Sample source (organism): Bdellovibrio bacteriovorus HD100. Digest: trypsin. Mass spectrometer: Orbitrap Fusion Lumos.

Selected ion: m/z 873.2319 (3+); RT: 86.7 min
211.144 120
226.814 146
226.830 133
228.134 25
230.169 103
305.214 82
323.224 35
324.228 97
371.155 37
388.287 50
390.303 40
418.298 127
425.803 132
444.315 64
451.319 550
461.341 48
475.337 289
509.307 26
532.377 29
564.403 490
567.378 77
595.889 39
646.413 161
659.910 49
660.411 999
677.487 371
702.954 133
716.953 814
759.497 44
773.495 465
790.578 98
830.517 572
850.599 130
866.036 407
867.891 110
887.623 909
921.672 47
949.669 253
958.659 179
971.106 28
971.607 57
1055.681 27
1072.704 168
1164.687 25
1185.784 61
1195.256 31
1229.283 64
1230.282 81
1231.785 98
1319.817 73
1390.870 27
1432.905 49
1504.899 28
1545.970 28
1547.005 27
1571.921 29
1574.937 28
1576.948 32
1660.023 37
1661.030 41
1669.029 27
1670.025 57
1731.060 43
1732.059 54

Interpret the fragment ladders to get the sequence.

At charge 3+, a precursor m/z of 873.2319 gives a neutral mass of 2616.674 Da.

We read the y series from the C-terminus, starting from water plus a proton (19.018):
y1 451.319: +432.301 = K(+304.21)
y2 564.403: +113.084 = L/I
y3 677.487: +113.084 = L/I
y4 790.578: +113.091 = L/I
y5 887.623: +97.045 = P
y6 958.659: +71.036 = A
y7 1072.704: +114.045 = N
y8 1185.784: +113.080 = L/I
y? 1669.029: +483.245 = a gap of unknown composition
Subtracting the last y ion from MH+: 948.65 = a gap of unknown composition

b fragments, read from the N-terminus, starting with one proton (1.007):
b1 418.298: +417.291 = L/I with the terminal +304.21
b2 850.599: +432.301 = K(+304.21)
b3 949.669: +99.070 = V
b? 1319.817: +370.148 = a gap of unknown composition
b? 1432.905: +113.088 = L/I
b? 1545.970: +113.065 = L/I
b? 1660.023: +114.053 = N
b? 1731.060: +71.037 = A

From these steps alone: (+304.21)-LK(+304.21)V[370.148]LLNAPLLLK(+304.21). L = Leu or Ile.

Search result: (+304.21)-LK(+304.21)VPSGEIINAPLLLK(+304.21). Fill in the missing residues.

The gap of 370.148 is PSGE, calculated 370.149.
Peptide mass: 2616.676 Da (calculated).

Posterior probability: 99%
Labelled peaks:
  211.144 internal PL
  228.134 internal IN
  305.214 tag ion
  324.228 internal PLL
  371.155 internal PSGE
  390.303 a1+
  418.298 b1+
  425.803 b2++
  444.315 y5++
  451.319 y1+
  475.337 b3++
  532.377 internal K(+304.21)V
  564.403 y2+
  567.378 b5++
  595.889 b6++
  660.411 b7++
  677.487 y3+
  716.953 b8++
  773.495 b9++
  790.578 y4+
  830.517 b10++
  850.599 b2+
  866.036 b11++
  887.623 y5+
  921.672 a3+
  949.669 b3+
  958.659 y6+
  971.106 b13++
  971.607 b13++ isotope
  1055.681 y7-NH3+
  1072.704 y7+
  1185.784 y8+
  1319.817 b7+
  1432.905 b8+
  1545.970 b9+
  1660.023 b10+
  1661.030 b10+ isotope
  1669.029 y13+
  1731.060 b11+
  1732.059 b11+ isotope